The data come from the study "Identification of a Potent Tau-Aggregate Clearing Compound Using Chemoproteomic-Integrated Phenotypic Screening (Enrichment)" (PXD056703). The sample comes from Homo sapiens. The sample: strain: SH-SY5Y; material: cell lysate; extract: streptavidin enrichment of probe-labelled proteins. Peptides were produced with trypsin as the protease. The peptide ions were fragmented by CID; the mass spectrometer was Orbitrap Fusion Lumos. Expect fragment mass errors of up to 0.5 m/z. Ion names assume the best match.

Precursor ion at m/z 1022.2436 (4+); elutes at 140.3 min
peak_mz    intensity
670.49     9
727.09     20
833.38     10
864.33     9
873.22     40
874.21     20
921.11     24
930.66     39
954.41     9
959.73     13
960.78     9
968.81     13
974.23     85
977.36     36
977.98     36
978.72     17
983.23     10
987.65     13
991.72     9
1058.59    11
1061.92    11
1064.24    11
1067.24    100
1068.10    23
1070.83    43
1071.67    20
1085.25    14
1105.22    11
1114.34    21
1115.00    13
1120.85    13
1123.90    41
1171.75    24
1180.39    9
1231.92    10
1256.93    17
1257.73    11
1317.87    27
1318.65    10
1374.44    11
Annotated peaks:
y7: 833.38
y13^2: 873.22
y14^2: 930.66
y15^2: 974.23
y16^2: 1067.24
y17^2: 1123.90
y18^2: 1180.39
y20^2: 1317.87
y21^2: 1374.44
y22^3: 954.41
b12^2: 670.49
b13^2: 727.09
b16^2: 921.11
b17^2: 977.98
b18^2: 1070.83
b19^2: 1114.34
b20^2: 1171.75
b19-H2O^2: 1105.22
Call: IM(+15.99)RPTDVPDQGLLC(+57.02)DLLWSDPDK(+229.16)DVQGWGENDR
Est. probability: 0.90
Formula: C173[13C]4H274N47[15N]O59S2 | Theoretical neutral mass: 4084.9462 Da | Bond coverage: 10 of 32 | Protein: Serine/threonine-protein phosphatase PP1-alpha catalytic subunit (PPP1CA, P62136) | Protein positions: 189-221 | Taxon: Homo sapiens | Measured neutral mass: 4084.945 Da | Order not fixed by the main ion series: I1-G11, C14-D15, P21-Q26, G27-R33